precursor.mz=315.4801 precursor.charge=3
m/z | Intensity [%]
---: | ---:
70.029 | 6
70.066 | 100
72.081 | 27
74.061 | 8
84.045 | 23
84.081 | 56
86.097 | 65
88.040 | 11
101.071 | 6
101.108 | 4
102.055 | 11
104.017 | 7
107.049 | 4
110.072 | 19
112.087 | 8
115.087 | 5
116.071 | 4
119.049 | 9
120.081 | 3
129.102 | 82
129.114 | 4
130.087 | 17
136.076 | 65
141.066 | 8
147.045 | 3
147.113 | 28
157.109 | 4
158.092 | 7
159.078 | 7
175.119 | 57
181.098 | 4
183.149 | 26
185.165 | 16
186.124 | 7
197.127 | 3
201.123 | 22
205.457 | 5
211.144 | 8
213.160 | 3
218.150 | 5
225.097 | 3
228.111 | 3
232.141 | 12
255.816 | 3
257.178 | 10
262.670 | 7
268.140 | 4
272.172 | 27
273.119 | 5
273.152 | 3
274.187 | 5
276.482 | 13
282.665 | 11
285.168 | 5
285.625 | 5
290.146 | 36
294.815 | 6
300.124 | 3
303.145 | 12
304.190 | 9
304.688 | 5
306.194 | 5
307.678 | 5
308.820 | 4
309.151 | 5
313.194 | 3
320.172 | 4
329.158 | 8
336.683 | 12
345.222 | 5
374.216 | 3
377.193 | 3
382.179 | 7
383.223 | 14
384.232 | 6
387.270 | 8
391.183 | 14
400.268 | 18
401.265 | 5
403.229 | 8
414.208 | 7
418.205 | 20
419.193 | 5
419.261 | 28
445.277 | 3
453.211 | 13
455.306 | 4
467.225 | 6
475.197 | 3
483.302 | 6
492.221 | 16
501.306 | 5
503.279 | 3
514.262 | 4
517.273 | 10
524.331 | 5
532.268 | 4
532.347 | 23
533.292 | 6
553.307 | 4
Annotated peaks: 175.119 = y(1) +R | 290.146 = y(2) +D | 453.211 = y(3) +Y | 391.183 = y(6)²⁺ +RGD | 320.172 = b(2) +YR | 377.193 = b(3) +G | 492.221 = b(4) +D | 157.109 = y(1)-H2O | 158.092 = y(1)-NH3 | 273.119 = y(2)-NH3 | 382.179 = y(6)-H2O²⁺ | 303.145 = b(2)-NH3 | 475.197 = b(4)-NH3 | 88.040 = D immonium | 112.087 = R-NH3 immonium | 129.114 = R immonium | 136.076 = Y immonium
Ranking:
1) YRGDYDR (prob. 99%)
PTMs: none
Formula: C40H57N13O14
Calculated monoisotopic mass: 943.4148 Da
Explained intensity: 21%
Backbone bonds with an ion: 6 of 6
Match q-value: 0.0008
Protein: Heterogeneous nuclear ribonucleoprotein U-like protein 2 (HNRNPUL2, Q1KMD3)
Residues: 694-700
Neutral mass: 943.418 Da

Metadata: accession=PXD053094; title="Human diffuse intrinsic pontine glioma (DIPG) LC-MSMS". Biological source: Homo sapiens. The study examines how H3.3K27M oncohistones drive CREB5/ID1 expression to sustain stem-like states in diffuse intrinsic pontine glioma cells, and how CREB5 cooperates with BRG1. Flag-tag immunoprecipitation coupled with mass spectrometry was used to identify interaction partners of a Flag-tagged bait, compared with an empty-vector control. The sample: material: anti-Flag immunoprecipitate from whole-cell lysate; extract: Flag affinity pull-down, SDS-PAGE gel bands. The digest was prepared with trypsin. The mass spectrometer used was Q Exactive HF, with HCD as the fragmentation method.